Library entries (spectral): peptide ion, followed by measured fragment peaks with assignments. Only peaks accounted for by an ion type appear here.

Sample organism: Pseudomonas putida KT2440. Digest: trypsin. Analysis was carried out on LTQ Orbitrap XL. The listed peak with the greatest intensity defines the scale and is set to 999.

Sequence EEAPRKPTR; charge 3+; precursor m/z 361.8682
- (84.045 354) <E-H2O immonium>
- (84.081 587) <K-NH3 immonium>
- (175.119 151) <y1+>
- (187.112 101) <y3++>
- (241.082 112) <b2-H2O+>
- (252.162 46) <y6+++>
- (275.840 121) <y7+++>
- (355.865 900) <p-H2O+++>
- (369.224 47) <y6-NH3++>
- (373.219 322) <y3+>
- (377.738 999) <y6++>
- (413.257 844) <y7++>
- (477.778 149) <y8++>
ID confidence: 0.99